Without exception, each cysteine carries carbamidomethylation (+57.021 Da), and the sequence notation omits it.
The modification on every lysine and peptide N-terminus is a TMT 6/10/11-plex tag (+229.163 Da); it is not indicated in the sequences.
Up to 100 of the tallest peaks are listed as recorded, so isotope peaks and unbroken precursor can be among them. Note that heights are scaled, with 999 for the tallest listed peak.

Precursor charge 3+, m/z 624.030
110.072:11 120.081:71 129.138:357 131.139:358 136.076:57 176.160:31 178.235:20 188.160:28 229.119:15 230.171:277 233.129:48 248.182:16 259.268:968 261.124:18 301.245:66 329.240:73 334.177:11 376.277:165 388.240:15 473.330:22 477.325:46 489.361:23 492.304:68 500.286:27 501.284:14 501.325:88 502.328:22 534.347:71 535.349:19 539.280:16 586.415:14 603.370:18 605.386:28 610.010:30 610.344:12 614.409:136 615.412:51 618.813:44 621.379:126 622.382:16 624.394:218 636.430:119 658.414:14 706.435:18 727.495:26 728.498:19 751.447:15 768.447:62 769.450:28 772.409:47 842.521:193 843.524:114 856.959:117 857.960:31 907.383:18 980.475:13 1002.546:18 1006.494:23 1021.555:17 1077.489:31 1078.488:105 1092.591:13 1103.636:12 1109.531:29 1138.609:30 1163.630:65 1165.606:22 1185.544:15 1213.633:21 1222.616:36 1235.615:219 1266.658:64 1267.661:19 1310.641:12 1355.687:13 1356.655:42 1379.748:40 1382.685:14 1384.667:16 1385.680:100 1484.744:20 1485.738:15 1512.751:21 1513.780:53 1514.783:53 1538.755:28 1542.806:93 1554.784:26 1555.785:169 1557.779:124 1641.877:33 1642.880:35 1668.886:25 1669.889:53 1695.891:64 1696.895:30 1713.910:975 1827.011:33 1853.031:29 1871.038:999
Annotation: 120.081: immonium F | 129.138: reporter ion | 131.139: reporter ion | 136.076: immonium Y | 230.171: cleaved tag | 376.277: y1 | 388.240: b2 | 473.330: a3 | 477.325: y2 | 501.325: b3 | 502.328: b3 iso1 | 534.347: y3 | 535.349: y3 iso1 | 586.415: a4 | 603.370: y4-H2O | 614.409: b4 | 615.412: b4 iso1 | 621.379: y4 | 622.382: y4 iso1 | 727.495: b5 | 728.498: b5 iso1 | 768.447: y5 | 769.450: y5 iso1 | 842.521: b6 | 843.524: b6 iso1
Rank 1: TGLLIDPYFSGTK, 0.99
Bonds covered: 10 of 12; Taxon: Bacillus subtilis; Neutral mass: 1869.068 Da

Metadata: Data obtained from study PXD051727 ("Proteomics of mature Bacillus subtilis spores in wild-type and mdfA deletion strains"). The sample comes from Bacillus subtilis PY79. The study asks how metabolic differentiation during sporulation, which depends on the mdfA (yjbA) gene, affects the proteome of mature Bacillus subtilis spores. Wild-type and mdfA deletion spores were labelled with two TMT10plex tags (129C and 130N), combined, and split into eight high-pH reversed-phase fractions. Sample details: strain: PY79; material: mature spores; extract: high pH reversed-phase peptide fraction; fraction: 6. Protease: trypsin. Analysis was carried out on Orbitrap Fusion.